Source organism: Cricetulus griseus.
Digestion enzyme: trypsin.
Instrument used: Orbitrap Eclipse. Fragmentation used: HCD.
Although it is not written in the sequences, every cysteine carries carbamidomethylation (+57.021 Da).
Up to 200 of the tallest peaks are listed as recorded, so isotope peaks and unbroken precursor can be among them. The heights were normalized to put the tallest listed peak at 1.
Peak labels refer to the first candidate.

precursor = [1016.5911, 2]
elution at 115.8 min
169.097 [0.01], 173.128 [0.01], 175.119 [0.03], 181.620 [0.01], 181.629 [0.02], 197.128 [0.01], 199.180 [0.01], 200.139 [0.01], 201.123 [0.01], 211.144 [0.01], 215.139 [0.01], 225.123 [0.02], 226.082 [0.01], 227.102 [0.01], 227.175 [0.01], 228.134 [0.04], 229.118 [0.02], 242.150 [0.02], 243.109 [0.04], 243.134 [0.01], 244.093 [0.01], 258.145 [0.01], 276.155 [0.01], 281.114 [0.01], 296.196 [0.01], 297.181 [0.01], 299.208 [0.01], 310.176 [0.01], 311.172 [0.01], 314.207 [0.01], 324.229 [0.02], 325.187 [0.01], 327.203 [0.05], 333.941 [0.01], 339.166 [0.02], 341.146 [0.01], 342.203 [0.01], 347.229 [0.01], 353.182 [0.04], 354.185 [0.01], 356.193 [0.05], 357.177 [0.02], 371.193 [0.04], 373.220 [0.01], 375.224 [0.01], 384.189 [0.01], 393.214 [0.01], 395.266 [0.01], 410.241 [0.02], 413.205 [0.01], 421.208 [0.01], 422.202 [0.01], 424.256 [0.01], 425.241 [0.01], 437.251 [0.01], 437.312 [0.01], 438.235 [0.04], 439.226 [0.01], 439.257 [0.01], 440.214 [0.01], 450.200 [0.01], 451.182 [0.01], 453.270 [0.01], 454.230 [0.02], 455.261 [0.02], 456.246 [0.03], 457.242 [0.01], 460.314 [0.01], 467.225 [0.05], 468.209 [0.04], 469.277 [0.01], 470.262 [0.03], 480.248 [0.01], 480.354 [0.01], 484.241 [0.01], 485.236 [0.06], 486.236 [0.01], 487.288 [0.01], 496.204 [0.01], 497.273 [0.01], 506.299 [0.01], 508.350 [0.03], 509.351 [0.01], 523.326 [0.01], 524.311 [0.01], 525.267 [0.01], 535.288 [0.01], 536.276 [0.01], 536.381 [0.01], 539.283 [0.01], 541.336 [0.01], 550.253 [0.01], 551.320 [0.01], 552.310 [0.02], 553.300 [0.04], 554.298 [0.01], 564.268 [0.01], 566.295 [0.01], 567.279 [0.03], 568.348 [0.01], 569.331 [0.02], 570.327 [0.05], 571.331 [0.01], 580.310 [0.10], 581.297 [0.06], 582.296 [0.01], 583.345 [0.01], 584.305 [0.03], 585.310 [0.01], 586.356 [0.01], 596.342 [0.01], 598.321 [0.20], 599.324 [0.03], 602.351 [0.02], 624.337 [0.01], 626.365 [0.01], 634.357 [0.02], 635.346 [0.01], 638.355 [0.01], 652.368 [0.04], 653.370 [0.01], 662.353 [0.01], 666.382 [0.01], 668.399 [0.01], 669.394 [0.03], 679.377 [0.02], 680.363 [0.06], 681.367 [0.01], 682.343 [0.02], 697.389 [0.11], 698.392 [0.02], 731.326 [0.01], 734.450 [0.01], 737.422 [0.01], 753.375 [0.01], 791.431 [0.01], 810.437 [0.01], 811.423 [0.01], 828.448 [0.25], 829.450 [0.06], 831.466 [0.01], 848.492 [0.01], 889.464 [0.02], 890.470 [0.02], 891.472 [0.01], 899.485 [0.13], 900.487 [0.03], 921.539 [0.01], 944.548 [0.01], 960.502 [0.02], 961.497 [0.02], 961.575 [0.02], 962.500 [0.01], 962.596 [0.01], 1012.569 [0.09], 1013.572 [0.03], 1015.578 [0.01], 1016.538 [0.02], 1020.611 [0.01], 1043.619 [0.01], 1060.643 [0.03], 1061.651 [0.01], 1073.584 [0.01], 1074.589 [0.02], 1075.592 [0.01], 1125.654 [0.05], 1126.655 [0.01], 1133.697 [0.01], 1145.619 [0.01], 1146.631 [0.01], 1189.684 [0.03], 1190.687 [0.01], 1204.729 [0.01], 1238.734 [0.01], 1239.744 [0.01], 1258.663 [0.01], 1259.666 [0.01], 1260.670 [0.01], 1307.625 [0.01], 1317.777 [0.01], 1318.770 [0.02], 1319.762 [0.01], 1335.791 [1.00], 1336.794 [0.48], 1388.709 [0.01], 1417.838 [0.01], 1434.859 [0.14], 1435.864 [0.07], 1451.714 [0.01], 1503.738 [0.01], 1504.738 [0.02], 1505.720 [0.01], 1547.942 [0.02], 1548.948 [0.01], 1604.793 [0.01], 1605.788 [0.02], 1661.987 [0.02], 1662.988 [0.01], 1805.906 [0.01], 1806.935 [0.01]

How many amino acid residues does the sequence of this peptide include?
It contains 18 residues.

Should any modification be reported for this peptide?
No, none.

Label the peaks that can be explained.
y12 1335.791
y12 M+1 1336.794
y7 828.448
b5 598.321
y13 1434.859
y8 899.485
b6 697.389
b5-H2O 580.310
y9 1012.569
y13 M+1 1435.864
b5-NH3 581.297
b4 485.236
b6-NH3 680.363
y7 M+1 829.450
y10 1125.654
a5 570.327
b4-H2O 467.225
int. LQN 356.193
int. NLV 327.203
int. QN 243.109
b4-NH3 468.209
int. PENLV 553.300
int. NL 228.134
b3-H2O 353.182
b3 371.193
y8 M+1 900.487
b5 M+1 599.324
a6 669.394
y9 M+1 1013.572
int. ENLV 456.246
int. PLLLA 508.350
int. ENL-H2O 339.166
b6-H2O 679.377
y15 1661.987
int. PENLVE 682.343
b6 M+1 698.392
y5 602.351
int. QNLV 455.261
int. ENL 357.177
int. PENL 454.230
int. PLL 324.229
y12-NH3 1318.770
int. VE 229.118
y14 1547.942
b2-H2O 225.123
int. LQ 242.150
int. LQNL 469.277
y7-NH3 811.423
y10 M+1 1126.655
int. LVE 342.203
y12-H2O 1317.777
int. PLLL 437.312
y12-NH3 M+1 1319.762
b6-NH3 M+1 681.367
y15 M+1 1662.988
int. PEN 341.146
y14 M+1 1548.948
int. VP 197.128
y12^2 668.399
y11 1238.734
int. PL 211.144
y3 375.224
b2 243.134
b9 1020.611
int. NL-CO 200.139
a2 215.139
int. VE-CO 201.123
b10 1133.697
a5 M+1 571.331
b11 1204.729
int. LLAP 395.266
y7-H2O 810.437
y13-NH3 1417.838
y11 M+1 1239.744
b5-NH3 M+1 582.296
y2-H2O 258.145
int. EN 244.093
y2 276.155
int. NLVP 424.256
b3-H2O M+1 354.185
b4 M+1 486.236
a4 457.242
int. PLLLA M+1 509.351
int. EN-H2O 226.082
int. AP 169.097
int. PE 227.102

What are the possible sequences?
- ELQNLVPLLLAPENLVEK, 99%
Likely co-fragmented peptide: LISLTDENALAGNEELTVK, charge 2, m/z 1015.54; its peaks: b2 227.175, b3 314.207, y3 347.229, y4 460.314, y8 889.464, y9 960.502, y10 1073.584, y12 1258.663